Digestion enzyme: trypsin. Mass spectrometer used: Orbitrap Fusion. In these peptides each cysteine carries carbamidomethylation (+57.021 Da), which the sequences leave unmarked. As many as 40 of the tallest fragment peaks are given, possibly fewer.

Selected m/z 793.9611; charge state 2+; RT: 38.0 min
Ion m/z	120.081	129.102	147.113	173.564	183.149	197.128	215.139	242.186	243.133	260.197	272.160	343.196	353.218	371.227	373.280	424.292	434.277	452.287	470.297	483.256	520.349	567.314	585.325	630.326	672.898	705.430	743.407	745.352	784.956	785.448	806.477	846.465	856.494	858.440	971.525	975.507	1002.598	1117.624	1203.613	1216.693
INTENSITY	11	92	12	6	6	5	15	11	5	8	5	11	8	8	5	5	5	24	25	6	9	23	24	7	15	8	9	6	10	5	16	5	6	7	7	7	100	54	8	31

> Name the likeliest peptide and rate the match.
ELKVDPVTGQFLLK (prob. 99%)

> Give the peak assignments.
{"imm. F": 120.08, "y1-18": 129.10, "y1": 147.11, "int PV": 197.13, "a2": 215.14, "y2-18": 242.19, "b2": 243.13, "y2": 260.20, "int KVD": 343.20, "b3-18": 353.22, "b3": 371.23, "y3": 373.28, "b4-18": 452.29, "b4": 470.30, "int PVTGQ": 483.26, "y4": 520.35, "b5-18": 567.31, "b5": 585.33, "int PVTGQF": 630.33, "y12(2+)": 672.90, "y6": 705.43, "precursor-18(2+)": 784.96, "precursor-17(2+)": 785.45, "y7": 806.48, "y9": 1002.60, "y10": 1117.62, "y11": 1216.69}

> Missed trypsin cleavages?
1 missed: after K3.

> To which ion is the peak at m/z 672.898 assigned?
For m/z 672.898, the assignment is y12(2+): the last 12 residues (KVDPVTGQFLLK), charge 2+.

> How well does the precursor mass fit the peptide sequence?
Calculated m/z 793.9612 implies an error of -0.2 ppm.